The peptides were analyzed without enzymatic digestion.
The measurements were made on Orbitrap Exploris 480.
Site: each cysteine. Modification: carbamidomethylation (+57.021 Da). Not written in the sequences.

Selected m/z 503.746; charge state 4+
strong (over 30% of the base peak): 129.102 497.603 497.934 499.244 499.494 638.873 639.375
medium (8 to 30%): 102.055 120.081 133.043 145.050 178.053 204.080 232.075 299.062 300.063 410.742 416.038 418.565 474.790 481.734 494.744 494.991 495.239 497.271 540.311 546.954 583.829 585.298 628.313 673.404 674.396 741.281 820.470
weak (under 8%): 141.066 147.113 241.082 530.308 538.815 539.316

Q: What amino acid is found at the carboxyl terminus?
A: Alanine, symbol A.

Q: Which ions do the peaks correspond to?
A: 410.742 = y7^2+, 474.790 = y8^2+, 540.311 = y9^2+, 583.829 = y10^2+, 418.565 = y11^3+, 546.954 = y14^3+, 585.298 = y15^3+, 628.313 = y16^3+, 241.082 = b2-18, 741.281 = b6-18, 102.055 = a1, 499.244 = parent-18^4+, 499.494 = parent-17^4+, 120.081 = immonium F

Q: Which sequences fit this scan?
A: EEDNRDSSMKLSFRARA - near certain

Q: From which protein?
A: Chromogranin-A (CHGA, P10645), residues 364 to 380.

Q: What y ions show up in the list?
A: y7, y8, y9, y10, y11, y14, y15 and y16.

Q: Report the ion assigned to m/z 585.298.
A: m/z 585.298 is y15^3+: the last 15 residues (DNRDSSMKLSFRARA), charge 3+.